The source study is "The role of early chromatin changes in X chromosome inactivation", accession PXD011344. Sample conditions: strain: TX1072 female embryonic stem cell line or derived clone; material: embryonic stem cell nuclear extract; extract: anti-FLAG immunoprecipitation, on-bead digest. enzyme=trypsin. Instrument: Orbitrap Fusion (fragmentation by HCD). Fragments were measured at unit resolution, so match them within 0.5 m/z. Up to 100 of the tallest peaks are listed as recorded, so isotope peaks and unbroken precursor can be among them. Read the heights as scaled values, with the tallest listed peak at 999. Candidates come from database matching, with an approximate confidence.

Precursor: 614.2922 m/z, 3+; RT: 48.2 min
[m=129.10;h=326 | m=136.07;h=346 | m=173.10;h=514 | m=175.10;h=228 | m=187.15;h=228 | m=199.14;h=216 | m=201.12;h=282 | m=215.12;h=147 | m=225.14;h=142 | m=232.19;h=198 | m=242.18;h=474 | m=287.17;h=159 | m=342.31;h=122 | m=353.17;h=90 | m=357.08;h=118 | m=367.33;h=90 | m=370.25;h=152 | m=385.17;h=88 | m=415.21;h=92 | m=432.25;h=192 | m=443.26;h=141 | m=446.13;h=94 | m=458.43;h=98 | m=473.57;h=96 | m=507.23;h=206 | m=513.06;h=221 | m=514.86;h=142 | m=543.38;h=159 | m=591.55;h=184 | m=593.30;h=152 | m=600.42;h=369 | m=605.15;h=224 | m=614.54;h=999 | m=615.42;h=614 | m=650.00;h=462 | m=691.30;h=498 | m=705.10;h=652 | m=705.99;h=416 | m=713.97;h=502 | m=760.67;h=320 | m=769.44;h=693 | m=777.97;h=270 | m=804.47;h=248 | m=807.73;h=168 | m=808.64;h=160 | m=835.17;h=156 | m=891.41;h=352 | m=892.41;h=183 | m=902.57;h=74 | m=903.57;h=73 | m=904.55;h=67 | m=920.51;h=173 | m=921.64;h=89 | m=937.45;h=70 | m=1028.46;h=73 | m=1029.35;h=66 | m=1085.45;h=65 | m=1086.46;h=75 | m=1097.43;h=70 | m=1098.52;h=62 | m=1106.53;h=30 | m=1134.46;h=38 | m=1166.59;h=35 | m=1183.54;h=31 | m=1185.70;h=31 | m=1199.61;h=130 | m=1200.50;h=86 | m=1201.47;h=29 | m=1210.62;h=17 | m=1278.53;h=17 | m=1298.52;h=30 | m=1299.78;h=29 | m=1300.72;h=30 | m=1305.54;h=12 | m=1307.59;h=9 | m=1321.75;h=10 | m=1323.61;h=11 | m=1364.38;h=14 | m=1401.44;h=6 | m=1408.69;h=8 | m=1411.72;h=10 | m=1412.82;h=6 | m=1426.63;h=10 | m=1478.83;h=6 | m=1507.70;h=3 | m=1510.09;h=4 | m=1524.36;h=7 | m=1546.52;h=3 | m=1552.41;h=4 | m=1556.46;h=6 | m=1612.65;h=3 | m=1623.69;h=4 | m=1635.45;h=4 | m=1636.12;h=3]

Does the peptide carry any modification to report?
Yes. Present: acetylation on the N-terminus.

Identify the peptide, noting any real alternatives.
(ac)-MLQQVNGHSLGSDAEGR [very strong]

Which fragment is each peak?
175.10 = y1, 215.12 = y2-NH3, 232.19 = y2, 287.17 = b2, 415.21 = b3, 432.25 = y4, 446.13 = y9++, 514.86 = y10++, 543.38 = y11++ or b4, 600.42 = y12++, 650.00 = y13++, 691.30 = y7, 705.10 = b13++ or y14-H2O++, 713.97 = y14++, 777.97 = y15++, 804.47 = y8, 891.41 = y9, 892.41 = y9 iso1, 1028.46 = y10, 1085.45 = y11, 1199.61 = y12, 1200.50 = y12 iso1, 1298.52 = y13, 1426.63 = y14

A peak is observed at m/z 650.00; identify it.
m/z 650.00 represents y13++, namely the last 13 residues (VNGHSLGSDAEGR), charge 2+.